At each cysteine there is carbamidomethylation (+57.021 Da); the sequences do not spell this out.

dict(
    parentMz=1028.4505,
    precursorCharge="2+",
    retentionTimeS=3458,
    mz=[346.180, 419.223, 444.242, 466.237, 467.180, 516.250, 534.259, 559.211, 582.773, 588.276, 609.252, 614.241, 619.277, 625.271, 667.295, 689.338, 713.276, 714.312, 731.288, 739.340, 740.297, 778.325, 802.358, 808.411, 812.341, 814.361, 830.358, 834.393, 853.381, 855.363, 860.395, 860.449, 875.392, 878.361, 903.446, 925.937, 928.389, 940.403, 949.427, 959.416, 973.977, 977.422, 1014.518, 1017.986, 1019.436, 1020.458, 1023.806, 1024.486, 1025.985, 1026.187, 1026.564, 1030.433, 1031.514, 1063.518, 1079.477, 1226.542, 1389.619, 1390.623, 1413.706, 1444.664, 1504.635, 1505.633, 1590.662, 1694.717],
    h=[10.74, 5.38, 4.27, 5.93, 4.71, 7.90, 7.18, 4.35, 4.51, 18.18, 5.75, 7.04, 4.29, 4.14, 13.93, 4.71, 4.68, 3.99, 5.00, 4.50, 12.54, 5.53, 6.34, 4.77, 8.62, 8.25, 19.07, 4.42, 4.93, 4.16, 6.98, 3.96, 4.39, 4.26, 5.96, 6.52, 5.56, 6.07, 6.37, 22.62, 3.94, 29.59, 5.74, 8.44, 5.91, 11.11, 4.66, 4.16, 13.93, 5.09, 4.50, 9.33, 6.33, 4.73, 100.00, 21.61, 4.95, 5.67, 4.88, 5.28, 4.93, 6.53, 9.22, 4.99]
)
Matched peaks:
609.252: y5
740.297: y6 +M
853.381: y7 +L
1079.477: y9 +PE
1226.542: y10 +F
1389.619: y11 +Y
1504.635: y12 +D
928.389: y15^2 +YTS
667.295: b6
830.358: b7 +Y
977.422: b8 +F
346.180: b3-H2O
534.259: b5-H2O
812.341: b7-H2O
959.416: b8-H2O
802.358: a7
949.427: a8
1019.436: parent-H2O^2
467.180: int. YTSD
1390.623: y11 M+1
1505.633: y12 M+1
Candidate sequences:
- VTYTSDYFPELMDM[Oxidation]AEK (confidence 0.90)
- VTYTSDYFPELM[Oxidation]DMAEK (confidence 0.05)
The peaks do not settle the modification site.
Mods: oxidation on M14 | Elemental formula: C91H134N18O32S2 | Monoisotopic mass: 2054.8853 Da | Matched intensity: 54% | Backbone bonds with an ion: 8 of 16 | Measured neutral mass: 2054.886 Da

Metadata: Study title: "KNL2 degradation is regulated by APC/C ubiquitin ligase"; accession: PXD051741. The sample was sourced from Arabidopsis thaliana. Sample details: extract: IgG bead affinity purification, in-gel tryptic digest. Protein cleavage by trypsin. The spectra were recorded on maXis.